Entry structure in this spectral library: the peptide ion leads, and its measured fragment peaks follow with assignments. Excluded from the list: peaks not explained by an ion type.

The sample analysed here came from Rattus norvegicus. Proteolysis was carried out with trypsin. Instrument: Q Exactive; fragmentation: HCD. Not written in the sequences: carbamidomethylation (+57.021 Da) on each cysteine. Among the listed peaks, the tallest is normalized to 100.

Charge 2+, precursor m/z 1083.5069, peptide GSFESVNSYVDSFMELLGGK
147.11 49 y1
261.16 82 y3
274.12 100 b3-H2O
374.24 50 y4
616.37 36 y6
747.40 34 y7
894.46 38 y8
981.50 52 y9
1096.53 84 y10
1195.60 74 y11
1358.65 41 y12
1445.70 65 y13
1559.73 75 y14
Match confidence: 0.99

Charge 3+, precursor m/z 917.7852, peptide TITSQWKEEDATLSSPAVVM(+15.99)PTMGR
169.10 22 int. PA
175.12 9 y1
187.14 60 a2
215.14 41 b2
256.13 9 int. SPA
268.17 15 int. PAV
316.19 8 b3
537.77 11 y10^2+
561.28 60 y5
644.32 14 y6-CH4SO
708.32 21 y6
717.35 8 b6
743.38 19 y7-CH4SO
807.38 38 y7
906.44 19 y8
977.48 15 y9
1010.54 66 y10-CH4SO
1074.55 100 y10
1097.57 15 y11-CH4SO
1161.58 19 y11
1184.60 18 y12-CH4SO
1218.56 11 b10
1230.61 7 y12-H2O
1248.60 30 y12
1289.59 9 b11
1372.62 18 b12-H2O
1390.63 18 b12
1659.77 7 b15-H2O
Match confidence: 0.99

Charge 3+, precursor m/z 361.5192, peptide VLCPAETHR
158.09 22 y1-NH3
175.12 100 y1
185.16 34 a2
207.11 26 y3^2+
213.16 16 b2
329.13 9 int. CPA
355.68 10 y6^2+
373.19 8 b3
413.23 18 y3
524.25 9 y4-H2O
542.27 19 y4
613.30 37 y5
710.36 48 y6
Match confidence: 0.99

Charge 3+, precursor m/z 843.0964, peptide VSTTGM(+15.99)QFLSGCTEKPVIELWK
147.11 54 y1
159.09 40 imm W
159.11 40 a2
169.10 26 b2-H2O
173.13 30 int. LS-CO
187.11 41 b2
197.13 20 int. PV
201.12 51 int. LS
205.06 18 int. GM(+15.99)
213.16 20 int. VI
270.14 38 b3-H2O
310.21 14 int. PVI
333.12 17 int. GM(+15.99)Q
333.19 74 y2
371.19 26 b4-H2O
446.28 26 y3
575.32 20 y4
730.37 15 y12^2+
773.90 31 y13^2+
830.44 45 y14^2+
884.52 100 y7
903.97 30 y15^2+
959.49 41 y16-NH3^2+
968.01 25 y16^2+
968.51 39 y16^2+ isotope
1012.61 20 y8
1041.52 18 b19^2+
1070.03 28 y18^2+
1120.55 17 y19^2+
1141.66 18 y9
1214.60 22 y21^2+
1242.70 14 y10
1243.70 16 y10 isotope
1459.75 19 y12
1546.79 25 y13
1547.78 34 y13 isotope
1659.85 18 y14
Match confidence: 0.90